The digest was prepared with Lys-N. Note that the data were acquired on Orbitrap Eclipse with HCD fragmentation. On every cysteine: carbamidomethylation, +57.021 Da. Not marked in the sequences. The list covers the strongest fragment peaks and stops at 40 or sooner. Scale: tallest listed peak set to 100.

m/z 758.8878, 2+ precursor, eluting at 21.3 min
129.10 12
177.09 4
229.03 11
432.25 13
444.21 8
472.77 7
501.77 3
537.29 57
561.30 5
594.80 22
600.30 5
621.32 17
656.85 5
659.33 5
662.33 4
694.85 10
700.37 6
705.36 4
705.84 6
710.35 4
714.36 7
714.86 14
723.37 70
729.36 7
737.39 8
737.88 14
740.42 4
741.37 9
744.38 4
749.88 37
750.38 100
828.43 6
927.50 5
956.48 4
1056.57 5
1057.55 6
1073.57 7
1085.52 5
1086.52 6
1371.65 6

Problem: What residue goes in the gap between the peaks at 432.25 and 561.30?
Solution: A difference of 129.05 is observed; it matches glutamate (E), residue mass 129.04.

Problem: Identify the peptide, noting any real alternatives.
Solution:
1) KAEDEVQRERVSA	high

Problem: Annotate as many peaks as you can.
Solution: 750.38 = precursor-NH3++, 537.29 = y9++, 749.88 = precursor-H2O++, 594.80 = y10++, 621.32 = b10++, 432.25 = y4, 694.85 = y12++, 444.21 = b4, 714.36 = b12++, 472.77 = y8++, 1073.57 = y9, 705.84 = b12-NH3++, 1371.65 = y12-NH3, 828.43 = y7-NH3, 700.37 = y6-NH3, 1086.52 = b9 iso1, 1085.52 = b9, 927.50 = y8-NH3, 659.33 = y11++, 561.30 = y5, 177.09 = y2, 662.33 = b11-NH3++, 705.36 = b12-H2O++, 956.48 = b8

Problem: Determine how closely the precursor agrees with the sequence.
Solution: The m/z should be 758.8893 in theory, so the error is -2.0 ppm.

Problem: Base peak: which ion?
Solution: The peak at m/z 750.38 is assigned to precursor-NH3++, which represents the whole peptide after loss of ammonia.

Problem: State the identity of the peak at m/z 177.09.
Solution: Identity of m/z 177.09: y2 - the last 2 residues (SA), charge 1+.

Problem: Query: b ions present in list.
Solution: b4, b8, b9, b10 and b12.